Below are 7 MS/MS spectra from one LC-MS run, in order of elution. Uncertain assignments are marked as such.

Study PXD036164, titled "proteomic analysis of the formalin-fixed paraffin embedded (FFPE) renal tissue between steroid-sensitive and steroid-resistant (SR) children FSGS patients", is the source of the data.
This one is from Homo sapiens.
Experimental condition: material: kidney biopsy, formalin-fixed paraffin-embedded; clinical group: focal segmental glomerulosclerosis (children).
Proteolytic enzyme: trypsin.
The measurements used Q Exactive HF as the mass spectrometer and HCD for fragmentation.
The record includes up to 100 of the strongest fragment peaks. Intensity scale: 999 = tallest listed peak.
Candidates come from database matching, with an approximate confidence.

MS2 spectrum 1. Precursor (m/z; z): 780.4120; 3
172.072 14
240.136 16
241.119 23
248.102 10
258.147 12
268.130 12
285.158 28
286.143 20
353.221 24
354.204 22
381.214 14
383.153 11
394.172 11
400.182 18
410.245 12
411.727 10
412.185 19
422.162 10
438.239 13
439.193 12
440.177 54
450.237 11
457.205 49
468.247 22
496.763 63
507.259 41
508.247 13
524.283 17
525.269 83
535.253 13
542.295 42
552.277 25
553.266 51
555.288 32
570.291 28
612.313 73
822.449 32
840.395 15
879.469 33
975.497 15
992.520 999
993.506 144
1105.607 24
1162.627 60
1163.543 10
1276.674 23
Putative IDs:
* K(+14.02)TFPTVNPTTGEVIGHVAEGDR | outside chance, 25%
* KTFPTVNPTTGE(+14.02)VIGHVAEGDR | outside chance, 10%
Same sequence; the site is what is uncertain.
Explained peaks, assuming the first: b10-H2O++ = 542.295, y9-H2O++ = 468.247, y8-NH3++ = 412.185, y8 = 840.395

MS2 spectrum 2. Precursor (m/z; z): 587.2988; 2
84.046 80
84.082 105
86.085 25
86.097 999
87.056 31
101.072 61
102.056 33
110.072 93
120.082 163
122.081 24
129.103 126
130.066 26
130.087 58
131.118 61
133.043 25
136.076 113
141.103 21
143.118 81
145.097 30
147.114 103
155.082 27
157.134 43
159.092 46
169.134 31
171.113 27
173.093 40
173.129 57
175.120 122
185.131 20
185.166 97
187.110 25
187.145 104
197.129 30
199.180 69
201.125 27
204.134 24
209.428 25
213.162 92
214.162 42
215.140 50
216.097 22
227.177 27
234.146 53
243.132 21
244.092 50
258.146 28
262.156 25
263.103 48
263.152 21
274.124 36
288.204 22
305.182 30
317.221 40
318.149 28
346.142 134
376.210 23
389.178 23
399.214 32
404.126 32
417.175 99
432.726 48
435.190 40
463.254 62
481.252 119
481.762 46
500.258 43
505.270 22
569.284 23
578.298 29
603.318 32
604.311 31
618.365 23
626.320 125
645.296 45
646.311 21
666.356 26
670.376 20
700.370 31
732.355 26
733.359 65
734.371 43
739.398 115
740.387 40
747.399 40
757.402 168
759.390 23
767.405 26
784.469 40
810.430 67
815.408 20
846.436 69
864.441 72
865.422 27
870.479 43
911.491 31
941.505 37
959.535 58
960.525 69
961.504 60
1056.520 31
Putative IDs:
* (+27.99)-YATALYSAASK | probable, 85%
Modifications: formylation on the N-terminus
Molecular formula: C53H80N12O18
Theoretical neutral mass: 1172.5714 Da
Precursor mass error: +10.0 ppm
Cleavages seen: 8 of 10
Organism: Homo sapiens
Explained peaks: Imm-L/I = 86.097, b3-H2O = 346.142, y1-H2O = 129.103, y6 = 626.320, y7 = 739.398, Imm-Y = 136.076, Imm-K-NH3 = 84.082, y1 = 147.114, b4-H2O = 417.175, y8 = 810.430, y5 = 463.254, y1-NH3 = 130.087, y2 = 234.146, b2 = 263.103, b4 = 435.190, y9 = 911.491, y3 = 305.182, p-H2O++ = 578.298

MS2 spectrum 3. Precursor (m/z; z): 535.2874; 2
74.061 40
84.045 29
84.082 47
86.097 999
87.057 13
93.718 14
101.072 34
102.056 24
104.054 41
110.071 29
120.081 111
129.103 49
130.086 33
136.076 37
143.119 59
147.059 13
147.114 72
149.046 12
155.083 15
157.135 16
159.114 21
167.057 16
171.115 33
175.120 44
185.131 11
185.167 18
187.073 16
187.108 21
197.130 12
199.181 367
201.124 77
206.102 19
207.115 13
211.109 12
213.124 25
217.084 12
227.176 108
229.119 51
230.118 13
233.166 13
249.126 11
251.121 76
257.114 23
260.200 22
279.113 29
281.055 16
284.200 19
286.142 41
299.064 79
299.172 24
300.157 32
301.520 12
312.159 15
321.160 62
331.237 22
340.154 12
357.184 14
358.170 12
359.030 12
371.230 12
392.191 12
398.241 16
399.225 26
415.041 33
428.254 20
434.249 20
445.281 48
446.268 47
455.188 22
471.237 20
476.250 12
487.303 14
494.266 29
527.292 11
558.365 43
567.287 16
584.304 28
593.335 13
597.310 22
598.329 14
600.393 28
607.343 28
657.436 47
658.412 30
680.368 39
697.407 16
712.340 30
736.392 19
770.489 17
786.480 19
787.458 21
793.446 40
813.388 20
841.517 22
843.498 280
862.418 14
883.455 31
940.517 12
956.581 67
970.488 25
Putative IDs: unidentified

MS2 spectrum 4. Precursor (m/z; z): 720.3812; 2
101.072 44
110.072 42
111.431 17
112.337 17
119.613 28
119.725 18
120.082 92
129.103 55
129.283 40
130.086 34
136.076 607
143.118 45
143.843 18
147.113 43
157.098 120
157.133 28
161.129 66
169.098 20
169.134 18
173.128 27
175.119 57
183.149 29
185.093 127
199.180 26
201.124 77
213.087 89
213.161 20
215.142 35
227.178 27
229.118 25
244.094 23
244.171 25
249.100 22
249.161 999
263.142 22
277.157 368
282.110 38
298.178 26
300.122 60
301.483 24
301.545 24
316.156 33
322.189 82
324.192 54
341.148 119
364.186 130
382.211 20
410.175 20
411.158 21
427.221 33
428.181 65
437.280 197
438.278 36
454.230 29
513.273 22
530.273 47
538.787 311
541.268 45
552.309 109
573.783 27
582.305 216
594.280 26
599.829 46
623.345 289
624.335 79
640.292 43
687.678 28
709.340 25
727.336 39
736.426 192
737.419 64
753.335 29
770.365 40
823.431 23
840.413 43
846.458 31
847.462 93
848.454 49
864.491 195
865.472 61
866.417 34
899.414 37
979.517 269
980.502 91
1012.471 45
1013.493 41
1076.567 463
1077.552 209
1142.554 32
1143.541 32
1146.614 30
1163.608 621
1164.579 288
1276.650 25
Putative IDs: none found

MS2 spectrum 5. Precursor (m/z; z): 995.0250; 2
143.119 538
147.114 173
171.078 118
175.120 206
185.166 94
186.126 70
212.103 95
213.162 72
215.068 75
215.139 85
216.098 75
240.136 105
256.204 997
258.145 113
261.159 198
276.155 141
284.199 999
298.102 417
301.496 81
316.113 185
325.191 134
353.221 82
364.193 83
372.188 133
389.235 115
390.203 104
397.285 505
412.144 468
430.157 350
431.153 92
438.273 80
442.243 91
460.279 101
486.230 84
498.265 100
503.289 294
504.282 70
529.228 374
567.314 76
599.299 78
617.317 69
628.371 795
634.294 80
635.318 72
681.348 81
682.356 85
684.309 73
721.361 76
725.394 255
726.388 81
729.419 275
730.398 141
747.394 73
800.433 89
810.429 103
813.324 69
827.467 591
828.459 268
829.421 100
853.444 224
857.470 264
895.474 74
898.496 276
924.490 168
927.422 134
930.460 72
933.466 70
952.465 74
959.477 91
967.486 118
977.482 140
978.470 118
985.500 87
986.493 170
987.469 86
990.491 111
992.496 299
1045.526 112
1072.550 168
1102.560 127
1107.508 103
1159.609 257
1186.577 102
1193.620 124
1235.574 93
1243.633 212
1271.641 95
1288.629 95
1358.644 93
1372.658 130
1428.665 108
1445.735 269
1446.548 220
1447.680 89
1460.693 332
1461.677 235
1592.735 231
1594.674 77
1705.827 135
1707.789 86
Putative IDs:
* (+57.02)-LLLFSDGNSQGATPAAIEK | favoured, 70%
Explained peaks: b2 = 284.199, a2 = 256.204, y6 = 628.371, a1 = 143.119, b3 = 397.285, y7 = 729.419, y9 = 857.470, y16 = 1592.735, y13 = 1243.633, y1 = 147.114, p-NH3++ = 986.493, y11 = 1072.550, y2 = 276.155, y17 = 1705.827, y3 = 389.235, y2-H2O = 258.145, y15-NH3 = 1428.665, int PAA = 240.136, y4 = 460.279, y14 = 1358.644, b9-NH3 = 987.469, int PAAI = 353.221

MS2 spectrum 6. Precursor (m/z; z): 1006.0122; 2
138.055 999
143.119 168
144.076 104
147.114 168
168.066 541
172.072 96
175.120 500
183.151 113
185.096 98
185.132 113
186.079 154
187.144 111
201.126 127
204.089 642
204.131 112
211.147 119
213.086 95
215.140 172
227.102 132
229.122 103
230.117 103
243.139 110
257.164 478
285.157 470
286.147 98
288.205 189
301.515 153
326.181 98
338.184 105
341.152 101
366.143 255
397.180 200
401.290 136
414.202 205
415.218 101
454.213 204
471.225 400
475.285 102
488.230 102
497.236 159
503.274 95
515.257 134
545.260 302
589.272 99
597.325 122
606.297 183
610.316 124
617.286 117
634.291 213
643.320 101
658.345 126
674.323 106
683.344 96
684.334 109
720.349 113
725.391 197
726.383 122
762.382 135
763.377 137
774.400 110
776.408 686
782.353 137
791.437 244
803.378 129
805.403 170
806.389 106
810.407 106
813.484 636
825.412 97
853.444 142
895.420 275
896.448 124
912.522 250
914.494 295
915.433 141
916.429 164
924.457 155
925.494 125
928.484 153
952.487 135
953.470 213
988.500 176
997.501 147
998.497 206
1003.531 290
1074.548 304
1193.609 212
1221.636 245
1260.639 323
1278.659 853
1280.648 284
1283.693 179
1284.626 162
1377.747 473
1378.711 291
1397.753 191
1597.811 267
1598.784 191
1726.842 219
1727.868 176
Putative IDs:
* (+57.02)-NLEGYVGFANLPNQVYR | probable, 90%
Modifications: carbamidomethylation on the N-terminus
Molecular formula: C91H135N25O27
Theoretical neutral mass: 2009.9959 Da
Precursor mass error: +6.9 ppm
Cleavages seen: 12 of 16
Organism: Homo sapiens
Explained peaks: y11 = 1278.659, y6 = 776.408, y1 = 175.120, a2 = 257.164, y12 = 1377.747, b2 = 285.157, b4 = 471.225, y9 = 1074.548, y8 = 1003.531, y14 = 1597.811, y10 = 1221.636, y15 = 1726.842, b5 = 634.291, b3 = 414.202, b3-NH3 = 397.180, p-NH3++ = 997.501, y13-NH3++ = 762.382, y2 = 338.184, a1 = 144.076, b1 = 172.072

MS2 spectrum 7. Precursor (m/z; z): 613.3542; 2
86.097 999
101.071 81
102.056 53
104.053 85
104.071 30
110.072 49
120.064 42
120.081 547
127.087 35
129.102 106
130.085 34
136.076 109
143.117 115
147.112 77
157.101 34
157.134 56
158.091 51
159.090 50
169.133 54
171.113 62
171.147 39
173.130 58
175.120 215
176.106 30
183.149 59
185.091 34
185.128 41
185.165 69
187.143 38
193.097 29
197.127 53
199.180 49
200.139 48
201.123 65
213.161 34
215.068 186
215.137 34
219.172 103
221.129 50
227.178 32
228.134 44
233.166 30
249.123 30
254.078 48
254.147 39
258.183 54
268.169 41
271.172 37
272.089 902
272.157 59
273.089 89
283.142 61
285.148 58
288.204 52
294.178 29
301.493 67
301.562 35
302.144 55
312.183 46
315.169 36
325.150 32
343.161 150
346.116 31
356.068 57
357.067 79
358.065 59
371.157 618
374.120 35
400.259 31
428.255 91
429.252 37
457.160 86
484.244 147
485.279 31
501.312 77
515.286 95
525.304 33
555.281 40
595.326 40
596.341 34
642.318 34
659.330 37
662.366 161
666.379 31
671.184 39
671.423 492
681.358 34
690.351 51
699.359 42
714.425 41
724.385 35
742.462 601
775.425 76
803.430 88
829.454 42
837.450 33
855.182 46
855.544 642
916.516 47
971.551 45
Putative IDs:
* (+27.99)-DAGVIAGLNVLR | probable, 85%
Modifications: formylation on the N-terminus
Molecular formula: C53H92N16O17
Theoretical neutral mass: 1224.6826 Da
Precursor mass error: +9.1 ppm
Cleavages seen: 8 of 11
Explained peaks: Imm-L/I = 86.097, b3 = 272.089, y8 = 855.544, b4 = 371.157, y7 = 742.462, y6 = 671.423, y1 = 175.120, b2 = 215.068, a4 = 343.161, b5 = 484.244, int GL-CO = 143.117, y4 = 501.312, int VI-CO = 185.165, int GL = 171.113, int IA-CO = 157.134, y2 = 288.204, y1-NH3 = 158.091, int LN-CO = 200.139, b3-H2O = 254.078, int LN = 228.134, int IA = 185.128, b6 = 555.281, int VI = 213.161